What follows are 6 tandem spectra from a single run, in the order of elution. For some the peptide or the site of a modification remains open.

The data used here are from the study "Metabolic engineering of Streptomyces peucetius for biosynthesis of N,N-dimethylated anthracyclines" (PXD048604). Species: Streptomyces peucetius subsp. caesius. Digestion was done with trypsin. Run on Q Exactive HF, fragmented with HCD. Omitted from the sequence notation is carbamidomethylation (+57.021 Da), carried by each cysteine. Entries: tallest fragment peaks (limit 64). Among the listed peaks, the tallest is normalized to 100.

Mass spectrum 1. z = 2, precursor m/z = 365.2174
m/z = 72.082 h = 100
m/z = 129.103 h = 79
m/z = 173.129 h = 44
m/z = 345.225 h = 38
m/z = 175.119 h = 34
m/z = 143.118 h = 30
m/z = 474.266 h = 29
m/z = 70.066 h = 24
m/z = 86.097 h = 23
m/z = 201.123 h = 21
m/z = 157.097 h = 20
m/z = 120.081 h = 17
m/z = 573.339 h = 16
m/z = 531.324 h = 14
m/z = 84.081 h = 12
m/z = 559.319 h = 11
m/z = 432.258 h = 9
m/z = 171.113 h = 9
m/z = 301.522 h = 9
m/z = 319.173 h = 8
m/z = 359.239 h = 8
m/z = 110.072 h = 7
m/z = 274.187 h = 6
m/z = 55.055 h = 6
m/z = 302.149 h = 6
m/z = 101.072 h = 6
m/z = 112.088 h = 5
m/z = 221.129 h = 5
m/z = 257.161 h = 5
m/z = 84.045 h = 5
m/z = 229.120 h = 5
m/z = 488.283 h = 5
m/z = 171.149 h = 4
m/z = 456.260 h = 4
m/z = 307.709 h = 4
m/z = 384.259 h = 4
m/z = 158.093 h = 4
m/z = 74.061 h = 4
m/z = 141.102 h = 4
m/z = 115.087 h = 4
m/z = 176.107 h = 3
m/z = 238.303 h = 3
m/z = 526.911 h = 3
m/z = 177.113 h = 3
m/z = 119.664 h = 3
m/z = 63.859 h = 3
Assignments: 175.119 is y1; 274.187 is y2; 345.225 is y3; 474.266 is y4; 573.339 is y5; 157.097 is b2; 158.093 is y1-NH3; 257.161 is y2-NH3; 456.260 is y4-H2O; 129.103 is a2; 143.118 is int AV-CO; 171.113 is int AV; 201.123 is int VE-CO; 229.120 is int VE; 72.082 is imm(V); 84.045 is imm(E-H2O); 112.088 is imm(R-NH3)
Peptide: GVVEAVR
Conf.: probable
Chemical formula: C31H56N10O10
Bonds covered: 5 of 6
Observed mass: 728.420 Da

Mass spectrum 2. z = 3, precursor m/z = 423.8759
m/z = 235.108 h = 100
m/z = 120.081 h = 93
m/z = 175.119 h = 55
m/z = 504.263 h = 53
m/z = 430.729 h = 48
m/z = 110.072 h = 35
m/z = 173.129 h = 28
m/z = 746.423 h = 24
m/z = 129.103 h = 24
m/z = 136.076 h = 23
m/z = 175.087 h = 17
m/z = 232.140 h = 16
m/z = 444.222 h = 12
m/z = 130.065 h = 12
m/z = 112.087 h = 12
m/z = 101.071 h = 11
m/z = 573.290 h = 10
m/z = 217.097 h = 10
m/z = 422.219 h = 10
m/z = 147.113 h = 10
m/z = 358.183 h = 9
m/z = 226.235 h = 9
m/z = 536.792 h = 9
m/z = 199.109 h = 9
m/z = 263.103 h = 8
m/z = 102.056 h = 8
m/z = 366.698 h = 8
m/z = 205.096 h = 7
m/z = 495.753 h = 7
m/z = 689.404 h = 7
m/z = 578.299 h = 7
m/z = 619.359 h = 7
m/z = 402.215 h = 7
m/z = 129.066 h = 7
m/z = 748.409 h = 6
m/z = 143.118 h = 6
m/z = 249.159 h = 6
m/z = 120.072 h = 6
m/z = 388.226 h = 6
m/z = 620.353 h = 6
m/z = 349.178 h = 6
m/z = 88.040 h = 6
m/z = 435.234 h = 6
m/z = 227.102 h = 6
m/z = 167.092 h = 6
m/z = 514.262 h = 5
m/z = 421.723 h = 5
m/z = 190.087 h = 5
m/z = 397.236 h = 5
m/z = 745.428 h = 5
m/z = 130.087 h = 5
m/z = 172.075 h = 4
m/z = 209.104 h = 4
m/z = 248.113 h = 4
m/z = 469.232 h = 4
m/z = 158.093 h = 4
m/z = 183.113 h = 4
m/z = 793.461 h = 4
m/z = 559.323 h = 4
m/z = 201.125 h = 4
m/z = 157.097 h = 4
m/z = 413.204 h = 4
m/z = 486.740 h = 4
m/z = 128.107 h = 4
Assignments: 175.119 is y1; 366.698 is y5 2+; 402.215 is y6 2+; 430.729 is y7 2+; 504.263 is y8 2+; 263.103 is b2; 158.093 is y1-NH3; 578.299 is y4-NH3; 358.183 is y5-NH3 2+; 421.723 is y7-H2O 2+; 422.219 is y7-NH3 2+; 495.753 is y8-NH3 2+; 88.040 is a1; 235.108 is a2; 101.071 is int GA-CO; 129.066 is int GA; 205.096 is int FG; 209.104 is int AH; 110.072 is imm(H); 112.087 is imm(R-NH3); 120.081 is imm(F); 136.076 is imm(Y)
Peptide: DFFGAHTYRR
Conf.: likely
Observed mass: 1268.606 Da

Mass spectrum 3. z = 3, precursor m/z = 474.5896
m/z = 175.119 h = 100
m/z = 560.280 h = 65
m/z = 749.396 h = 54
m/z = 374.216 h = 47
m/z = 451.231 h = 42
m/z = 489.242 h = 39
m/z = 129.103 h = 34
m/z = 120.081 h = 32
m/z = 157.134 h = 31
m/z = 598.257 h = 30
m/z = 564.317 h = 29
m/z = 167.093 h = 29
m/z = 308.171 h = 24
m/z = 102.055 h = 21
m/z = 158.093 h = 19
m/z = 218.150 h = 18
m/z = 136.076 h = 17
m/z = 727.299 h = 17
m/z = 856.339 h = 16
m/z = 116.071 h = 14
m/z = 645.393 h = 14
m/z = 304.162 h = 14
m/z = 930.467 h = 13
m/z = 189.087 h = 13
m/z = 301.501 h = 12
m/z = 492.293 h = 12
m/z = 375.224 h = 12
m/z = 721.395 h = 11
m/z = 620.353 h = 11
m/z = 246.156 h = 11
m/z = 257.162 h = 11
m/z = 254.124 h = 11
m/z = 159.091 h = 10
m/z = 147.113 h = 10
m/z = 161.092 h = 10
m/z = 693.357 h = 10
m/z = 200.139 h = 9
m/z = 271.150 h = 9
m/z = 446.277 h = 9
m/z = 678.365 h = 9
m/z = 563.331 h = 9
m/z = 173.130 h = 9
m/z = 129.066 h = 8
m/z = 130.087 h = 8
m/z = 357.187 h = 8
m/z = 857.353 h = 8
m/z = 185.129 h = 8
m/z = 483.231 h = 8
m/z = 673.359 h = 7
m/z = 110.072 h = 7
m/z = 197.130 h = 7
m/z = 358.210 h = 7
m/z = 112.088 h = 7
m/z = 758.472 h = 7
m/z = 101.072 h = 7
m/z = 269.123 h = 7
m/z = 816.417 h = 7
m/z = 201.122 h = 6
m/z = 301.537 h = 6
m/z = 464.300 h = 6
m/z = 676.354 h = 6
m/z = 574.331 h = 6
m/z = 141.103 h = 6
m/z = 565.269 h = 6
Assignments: 175.119 is y1; 673.359 is y6; 185.129 is b2; 304.162 is b6 2+; 678.365 is b7; 749.396 is b8; 158.093 is y1-NH3; 257.162 is y2-NH3; 157.134 is a2; 101.072 is imm(Q); 102.055 is imm(E); 110.072 is imm(H); 112.088 is imm(R-NH3)
Peptide: IAGHDLAAEAQAVR
Conf.: unlikely
Observed mass: 1420.747 Da
Probable co-eluting peptide: NRPDDEELFER [z=3] - 271.150 is b2; 451.231 is y3; 483.231 is b4; 564.317 is y4; 598.257 is b5; 693.357 is y5; 727.299 is b6; 856.339 is b7

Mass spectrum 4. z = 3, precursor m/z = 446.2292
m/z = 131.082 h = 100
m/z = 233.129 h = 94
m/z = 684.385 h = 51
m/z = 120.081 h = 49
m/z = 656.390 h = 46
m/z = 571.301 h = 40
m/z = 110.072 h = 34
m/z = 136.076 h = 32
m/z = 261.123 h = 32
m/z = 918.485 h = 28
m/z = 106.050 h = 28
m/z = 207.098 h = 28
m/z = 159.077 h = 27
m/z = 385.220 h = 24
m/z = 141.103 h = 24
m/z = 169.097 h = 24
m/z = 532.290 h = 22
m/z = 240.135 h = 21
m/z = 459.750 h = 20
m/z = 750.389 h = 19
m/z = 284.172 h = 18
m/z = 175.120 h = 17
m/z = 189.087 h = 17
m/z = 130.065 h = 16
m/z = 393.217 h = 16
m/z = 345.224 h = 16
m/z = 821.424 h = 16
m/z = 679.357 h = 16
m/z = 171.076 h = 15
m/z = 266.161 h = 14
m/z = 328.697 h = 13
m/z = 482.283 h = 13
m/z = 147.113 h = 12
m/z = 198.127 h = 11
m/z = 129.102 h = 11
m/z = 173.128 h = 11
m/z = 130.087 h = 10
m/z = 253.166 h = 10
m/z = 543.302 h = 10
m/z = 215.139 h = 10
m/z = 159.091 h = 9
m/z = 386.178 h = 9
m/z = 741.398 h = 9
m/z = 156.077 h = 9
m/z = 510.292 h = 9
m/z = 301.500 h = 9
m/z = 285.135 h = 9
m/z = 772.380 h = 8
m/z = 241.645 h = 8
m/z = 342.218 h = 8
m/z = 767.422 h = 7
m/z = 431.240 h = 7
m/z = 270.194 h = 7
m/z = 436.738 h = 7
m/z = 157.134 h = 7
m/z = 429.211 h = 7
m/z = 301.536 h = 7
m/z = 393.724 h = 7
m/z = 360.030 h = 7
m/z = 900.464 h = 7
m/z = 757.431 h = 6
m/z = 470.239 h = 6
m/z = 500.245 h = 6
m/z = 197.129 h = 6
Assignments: no ion series assigned
Peptide: unassigned
Observed mass: 1335.666 Da

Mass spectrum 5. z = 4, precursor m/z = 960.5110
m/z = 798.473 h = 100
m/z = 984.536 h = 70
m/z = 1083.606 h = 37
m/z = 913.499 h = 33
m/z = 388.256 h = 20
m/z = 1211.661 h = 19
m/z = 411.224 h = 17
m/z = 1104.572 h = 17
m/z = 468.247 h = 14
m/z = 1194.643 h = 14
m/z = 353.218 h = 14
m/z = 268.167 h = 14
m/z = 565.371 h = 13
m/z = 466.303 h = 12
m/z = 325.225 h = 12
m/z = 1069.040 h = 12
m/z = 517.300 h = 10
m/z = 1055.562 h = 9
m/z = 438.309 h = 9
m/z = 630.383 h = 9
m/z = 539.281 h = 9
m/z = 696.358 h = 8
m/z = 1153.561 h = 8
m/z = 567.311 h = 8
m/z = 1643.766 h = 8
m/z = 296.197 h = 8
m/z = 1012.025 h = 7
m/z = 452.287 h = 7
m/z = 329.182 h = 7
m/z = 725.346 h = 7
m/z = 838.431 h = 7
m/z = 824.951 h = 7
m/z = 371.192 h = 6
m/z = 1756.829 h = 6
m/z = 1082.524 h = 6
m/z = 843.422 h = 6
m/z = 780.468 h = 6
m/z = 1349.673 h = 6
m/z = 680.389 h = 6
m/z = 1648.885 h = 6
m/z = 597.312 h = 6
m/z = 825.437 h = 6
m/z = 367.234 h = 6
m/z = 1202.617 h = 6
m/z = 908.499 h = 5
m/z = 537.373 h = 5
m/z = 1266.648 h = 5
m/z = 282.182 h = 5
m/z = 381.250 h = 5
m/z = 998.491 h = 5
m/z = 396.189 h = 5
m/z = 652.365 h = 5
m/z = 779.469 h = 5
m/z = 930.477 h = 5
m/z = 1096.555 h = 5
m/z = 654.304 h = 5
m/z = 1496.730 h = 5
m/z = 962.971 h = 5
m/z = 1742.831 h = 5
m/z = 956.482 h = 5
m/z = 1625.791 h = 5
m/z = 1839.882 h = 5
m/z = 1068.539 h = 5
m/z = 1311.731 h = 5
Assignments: no ion series assigned
Peptide: no reliable match
Observed mass: 3838.015 Da

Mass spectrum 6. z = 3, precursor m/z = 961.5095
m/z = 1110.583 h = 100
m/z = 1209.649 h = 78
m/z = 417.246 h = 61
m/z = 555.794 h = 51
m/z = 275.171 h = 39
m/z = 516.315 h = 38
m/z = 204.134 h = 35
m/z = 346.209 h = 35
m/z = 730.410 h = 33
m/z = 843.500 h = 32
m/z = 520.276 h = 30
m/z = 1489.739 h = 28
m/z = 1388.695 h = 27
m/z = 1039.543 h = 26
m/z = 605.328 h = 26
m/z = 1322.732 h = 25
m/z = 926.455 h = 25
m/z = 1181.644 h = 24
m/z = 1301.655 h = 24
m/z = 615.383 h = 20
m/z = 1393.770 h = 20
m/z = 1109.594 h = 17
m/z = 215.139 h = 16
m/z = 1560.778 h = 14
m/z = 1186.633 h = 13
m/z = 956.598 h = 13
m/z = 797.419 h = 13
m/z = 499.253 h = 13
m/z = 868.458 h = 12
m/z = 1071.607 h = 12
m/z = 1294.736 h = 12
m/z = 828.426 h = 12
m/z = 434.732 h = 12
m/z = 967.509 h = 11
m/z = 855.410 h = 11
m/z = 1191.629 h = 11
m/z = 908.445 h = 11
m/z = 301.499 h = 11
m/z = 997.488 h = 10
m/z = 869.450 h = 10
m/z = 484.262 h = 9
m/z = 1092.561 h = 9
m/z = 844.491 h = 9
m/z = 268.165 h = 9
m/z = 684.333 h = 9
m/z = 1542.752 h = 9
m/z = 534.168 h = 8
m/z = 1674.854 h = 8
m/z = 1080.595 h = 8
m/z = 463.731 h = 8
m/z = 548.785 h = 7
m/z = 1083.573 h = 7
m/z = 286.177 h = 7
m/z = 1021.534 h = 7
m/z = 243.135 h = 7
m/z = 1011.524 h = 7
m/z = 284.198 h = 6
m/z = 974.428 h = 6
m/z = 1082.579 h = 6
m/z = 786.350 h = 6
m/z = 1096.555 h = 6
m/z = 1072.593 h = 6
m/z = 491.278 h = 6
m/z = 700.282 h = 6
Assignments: 204.134 is y2; 275.171 is y3; 346.209 is y4; 417.246 is y5; 516.315 is y6; 615.383 is y7; 730.410 is y8; 843.500 is y9; 1071.607 is y11; 1186.633 is y12; 1301.655 is y13; 1388.695 is y14; 1489.739 is y15; 1560.778 is y16; 243.135 is b2; 926.455 is b8; 463.731 is b8 2+; 1039.543 is b9; 520.276 is b9 2+; 1110.583 is b10; 555.794 is b10 2+; 1209.649 is b11; 605.328 is b11 2+; 1322.732 is b12; 1393.770 is b13; 828.426 is y17-H2O 2+; 908.445 is b8-H2O; 1021.534 is b9-H2O; 1092.561 is b10-H2O; 1191.629 is b11-H2O; 215.139 is a2; 1082.579 is a10; 1294.736 is a12; 268.165 is int LAT-H2O; 284.198 is int LAV; 286.177 is int LAT; 684.333 is int PTREEA
Peptide: ELPTREEALAVLATSDDDLLDVVAAAGK
Conf.: confident
Chemical formula: C124H208N32O46
Bonds covered: 19 of 27
Observed mass: 2881.507 Da